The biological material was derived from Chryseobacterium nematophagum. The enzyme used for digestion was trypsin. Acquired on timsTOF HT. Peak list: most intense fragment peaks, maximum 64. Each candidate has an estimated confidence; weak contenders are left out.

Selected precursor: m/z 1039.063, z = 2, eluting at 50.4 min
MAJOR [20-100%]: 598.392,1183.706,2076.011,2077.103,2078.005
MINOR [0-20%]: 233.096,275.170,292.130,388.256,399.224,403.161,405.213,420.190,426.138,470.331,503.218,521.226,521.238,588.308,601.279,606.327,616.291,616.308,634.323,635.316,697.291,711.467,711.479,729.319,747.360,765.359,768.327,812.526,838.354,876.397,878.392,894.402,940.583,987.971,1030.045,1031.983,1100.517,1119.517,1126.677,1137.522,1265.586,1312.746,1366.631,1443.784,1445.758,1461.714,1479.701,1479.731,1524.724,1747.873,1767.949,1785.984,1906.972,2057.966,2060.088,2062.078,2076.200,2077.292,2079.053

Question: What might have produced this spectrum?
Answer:
- YQQTLMEGSVQTLPIIGAK (99%)

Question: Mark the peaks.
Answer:
ion	m/z
precursor	2077.10
y6	598.39
y12	1183.71
y17	1785.98
y9	940.58
b7	894.40
y13	1312.75
y14	1443.78
y8	812.53
b5	634.32
y7	711.48
b6	765.36
b5-18	616.31
y4	388.26
y11	1126.68
b3	420.19
precursor-18(2+)	1030.05
b10-18	1119.52
b6-18	747.36
b4	521.24
a5	606.33
b10	1137.52
b12	1366.63
b4-18	503.22
b2	292.13
b3-17	403.16
y3	275.17
b13-18	1461.71
b11	1265.59
b13	1479.70
y17-18	1767.95
b7-18	876.40

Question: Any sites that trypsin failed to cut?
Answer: No missed cleavages.